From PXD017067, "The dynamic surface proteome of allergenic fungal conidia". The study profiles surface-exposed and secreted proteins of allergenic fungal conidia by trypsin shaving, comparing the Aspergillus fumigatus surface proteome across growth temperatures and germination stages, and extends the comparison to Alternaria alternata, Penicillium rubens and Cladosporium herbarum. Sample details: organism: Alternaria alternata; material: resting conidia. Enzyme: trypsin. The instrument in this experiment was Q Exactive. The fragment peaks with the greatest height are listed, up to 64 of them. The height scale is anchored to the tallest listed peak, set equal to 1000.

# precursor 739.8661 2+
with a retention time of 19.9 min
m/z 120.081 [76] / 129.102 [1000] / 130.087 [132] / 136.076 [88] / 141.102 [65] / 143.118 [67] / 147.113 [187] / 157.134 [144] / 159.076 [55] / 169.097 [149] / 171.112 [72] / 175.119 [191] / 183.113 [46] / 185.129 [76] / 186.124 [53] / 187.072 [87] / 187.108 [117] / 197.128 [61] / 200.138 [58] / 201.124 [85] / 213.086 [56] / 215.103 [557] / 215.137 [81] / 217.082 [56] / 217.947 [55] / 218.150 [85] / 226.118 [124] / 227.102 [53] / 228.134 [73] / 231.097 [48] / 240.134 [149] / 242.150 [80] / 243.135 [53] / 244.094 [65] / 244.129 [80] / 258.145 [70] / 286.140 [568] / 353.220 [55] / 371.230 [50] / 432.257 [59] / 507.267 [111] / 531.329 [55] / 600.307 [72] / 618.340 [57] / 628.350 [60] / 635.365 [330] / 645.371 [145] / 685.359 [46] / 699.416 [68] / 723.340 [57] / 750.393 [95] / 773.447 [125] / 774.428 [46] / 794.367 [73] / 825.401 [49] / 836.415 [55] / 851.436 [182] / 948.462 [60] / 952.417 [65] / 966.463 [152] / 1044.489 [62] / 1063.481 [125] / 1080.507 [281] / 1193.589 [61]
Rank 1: VDALNDTDFRGQK
Conf.: 99%
Elemental formula: C62H99N19O23
Calculated mass: 1477.7161 Da
Intensity explained: 53%
Protein match: Polyadenylate-binding protein (AA0117_g5906, A0A177DPJ8)
Protein positions: 285-297
Termini: one end was not made by the enzyme
Identified fragments:
m/z 120.081 [76] imm(F) / 129.102 [1000] y1-H2O / 130.087 [132] y1-NH3 / 136.076 [88] n/a / 141.102 [65] n/a / 143.118 [67] n/a / 147.113 [187] y1 / 157.134 [144] n/a / 159.076 [55] n/a / 169.097 [149] n/a / 171.112 [72] n/a / 175.119 [191] n/a / 183.113 [46] n/a / 185.129 [76] n/a / 186.124 [53] n/a / 187.072 [87] n/a / 187.108 [117] a2 / 197.128 [61] n/a / 200.138 [58] n/a / 201.124 [85] n/a / 213.086 [56] n/a / 215.103 [557] b2 / 215.137 [81] n/a / 217.082 [56] n/a / 217.947 [55] n/a / 218.150 [85] n/a / 226.118 [124] n/a / 227.102 [53] n/a / 228.134 [73] n/a / 231.097 [48] n/a / 240.134 [149] n/a / 242.150 [80] n/a / 243.135 [53] n/a / 244.094 [65] n/a / 244.129 [80] n/a / 258.145 [70] a3 / 286.140 [568] b3 / 353.220 [55] n/a / 371.230 [50] n/a / 432.257 [59] n/a / 507.267 [111] n/a / 531.329 [55] n/a / 600.307 [72] n/a / 618.340 [57] y5-NH3 / 628.350 [60] n/a / 635.365 [330] y5 / 645.371 [145] n/a / 685.359 [46] n/a / 699.416 [68] n/a / 723.340 [57] n/a / 750.393 [95] y6 / 773.447 [125] n/a / 774.428 [46] n/a / 794.367 [73] n/a / 825.401 [49] n/a / 836.415 [55] n/a / 851.436 [182] y7 / 948.462 [60] y8-H2O / 952.417 [65] n/a / 966.463 [152] y8 / 1044.489 [62] n/a / 1063.481 [125] y9-NH3 / 1080.507 [281] y9 / 1193.589 [61] y10